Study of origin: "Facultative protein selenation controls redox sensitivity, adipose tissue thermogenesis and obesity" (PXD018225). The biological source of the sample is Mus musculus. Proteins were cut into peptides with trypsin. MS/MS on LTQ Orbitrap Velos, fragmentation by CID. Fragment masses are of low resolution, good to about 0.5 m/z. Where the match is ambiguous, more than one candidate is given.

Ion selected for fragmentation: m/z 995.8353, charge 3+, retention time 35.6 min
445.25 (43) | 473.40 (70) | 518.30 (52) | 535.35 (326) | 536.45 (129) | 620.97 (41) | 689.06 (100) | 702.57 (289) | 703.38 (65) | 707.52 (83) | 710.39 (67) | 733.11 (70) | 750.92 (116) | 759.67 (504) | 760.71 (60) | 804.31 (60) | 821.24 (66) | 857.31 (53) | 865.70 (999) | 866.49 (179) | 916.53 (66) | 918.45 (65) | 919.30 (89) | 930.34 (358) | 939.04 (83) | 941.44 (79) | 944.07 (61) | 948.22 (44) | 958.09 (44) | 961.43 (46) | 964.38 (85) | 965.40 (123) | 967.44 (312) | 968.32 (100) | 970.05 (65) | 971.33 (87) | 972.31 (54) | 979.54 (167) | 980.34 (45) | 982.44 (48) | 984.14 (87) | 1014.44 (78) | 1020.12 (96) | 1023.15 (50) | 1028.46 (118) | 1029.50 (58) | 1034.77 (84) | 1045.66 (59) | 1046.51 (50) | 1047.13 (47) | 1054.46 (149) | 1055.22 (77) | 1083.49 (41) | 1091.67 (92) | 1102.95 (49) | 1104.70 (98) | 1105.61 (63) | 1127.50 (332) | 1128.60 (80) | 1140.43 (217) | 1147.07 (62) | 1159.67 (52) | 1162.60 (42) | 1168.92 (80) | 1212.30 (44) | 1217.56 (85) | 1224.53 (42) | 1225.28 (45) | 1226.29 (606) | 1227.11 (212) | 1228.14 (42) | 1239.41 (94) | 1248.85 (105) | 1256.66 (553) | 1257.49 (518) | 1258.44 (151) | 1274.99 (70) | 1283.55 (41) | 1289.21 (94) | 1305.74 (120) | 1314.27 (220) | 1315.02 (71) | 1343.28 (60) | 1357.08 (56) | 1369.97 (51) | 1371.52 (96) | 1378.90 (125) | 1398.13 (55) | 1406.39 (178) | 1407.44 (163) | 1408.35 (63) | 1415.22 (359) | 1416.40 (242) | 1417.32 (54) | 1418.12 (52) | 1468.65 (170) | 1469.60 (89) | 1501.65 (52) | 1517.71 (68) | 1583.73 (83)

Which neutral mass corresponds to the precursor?
Taking the proton mass 1.00728 off the m/z and then multiplying by 3 gives 2984.484 Da.

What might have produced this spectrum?
(tmt)-ENPYANAGK(tmt)NPDEVSYAGDNFVR
Estimated confidence: almost certain

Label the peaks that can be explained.
445.25 [a(2)], 473.40 [b(2)], 518.30 [y(4)-NH3], 535.35 [y(4)], 536.45 [y(4) M+1], 702.57 [b(9)(2+)], 707.52 [y(6)], 759.67 [b(10)(2+)], 804.31 [b(5)], 865.70 [b(12)(2+)], 918.45 [b(6)], 930.34 [b(13)(2+)], 941.44 [y(8)], 979.54 [b(14)(2+)], 1023.15 [b(15)(2+)], 1028.46 [y(9)], 1034.77 [y(17)(2+)], 1091.67 [y(18)(2+)], 1104.70 [b(16)(2+)], 1127.50 [y(10)], 1128.60 [y(10) M+1], 1140.43 [b(17)(2+)], 1226.29 [b(19)(2+)], 1256.66 [y(11)], 1257.49 [y(11) M+1], 1314.27 [y(22)(2+)], 1371.52 [y(12)], 1406.39 [b(22)(2+)], 1468.65 [y(13)], 1469.60 [y(13) M+1], 1517.71 [b(10)]

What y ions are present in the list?
y4, y6, y8, y9, y10, y11, y12, y13, y17, y18 and y22.